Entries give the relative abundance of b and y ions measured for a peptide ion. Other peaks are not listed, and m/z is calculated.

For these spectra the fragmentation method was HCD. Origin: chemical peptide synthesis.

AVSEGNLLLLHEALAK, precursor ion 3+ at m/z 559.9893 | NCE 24
147.113 1 y1
171.113 21 b2
218.150 1 y2
258.145 2 b3
331.234 1 y3
334.690 1 y6(2+)
387.187 1 b4
391.232 1 y7(2+)
402.271 1 y4
444.209 1 b5
447.774 1 y8(2+)
504.316 1 y9(2+)
531.314 1 y5
558.252 1 b6
560.858 1 y10(2+)
617.880 2 y11(2+)
646.390 16 y12(2+)
668.373 3 y6
671.336 1 b7
710.912 8 y13(2+)
754.428 100 y14(2+)
781.457 3 y7
784.420 1 b8
803.962 1 y15(2+)
894.541 4 y8
897.504 1 b9
1007.625 3 y9
1120.709 1 y10
1234.752 1 y11

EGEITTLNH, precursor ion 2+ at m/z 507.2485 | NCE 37
156.077 100 y1
187.071 27 b2
242.629 1 y4(2+)
270.120 85 y2
293.153 1 y5(2+)
316.114 23 b3
383.204 36 y3
484.251 39 y4
585.299 58 y5
698.383 9 y6
827.426 1 y7
884.447 1 y8

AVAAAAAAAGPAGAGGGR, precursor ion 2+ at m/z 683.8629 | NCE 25
171.113 2 b2
175.119 1 y1
232.140 1 y2
242.150 7 b3
289.162 1 y3
313.187 11 b4
346.183 4 y4
384.224 17 b5
385.699 1 y10(2+)
417.220 1 y5
421.217 1 y11(2+)
455.261 28 b6
456.736 1 y12(2+)
474.242 5 y6
492.254 1 y13(2+)
526.298 32 b7
527.773 1 y14(2+)
545.279 1 y7
563.292 1 y15(2+)
597.336 39 b8
598.810 2 y16(2+)
642.332 41 y8
668.373 28 b9
699.353 100 y9
725.394 12 b10
770.390 53 y10
841.427 43 y11
893.484 1 b12
912.465 31 y12
950.505 1 b13
983.502 23 y13
1021.543 1 b14
1054.539 10 y14
1078.564 1 b15
1125.576 2 y15
1196.613 2 y16

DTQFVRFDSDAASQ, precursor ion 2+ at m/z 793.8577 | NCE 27
147.076 61 y1
217.082 22 b2
234.108 100 y2
305.146 11 y3
345.140 10 b3
376.183 3 y4
491.210 1 y5
492.209 7 b4
505.241 1 b8(2+)
548.757 1 b9(2+)
578.242 1 y6
591.277 3 b5
606.270 9 b10(2+)
641.789 9 b11(2+)
677.307 3 b12(2+)
685.820 1 y12(2+)
720.823 2 b13(2+)
747.378 6 b6
840.337 1 y8
894.447 3 b7
996.438 7 y9
1009.474 9 b8
1095.506 4 y10
1096.506 5 b9
1211.533 16 b10
1242.575 5 y11
1282.570 20 b11
1353.607 45 b12
1370.634 1 y12
1440.639 18 b13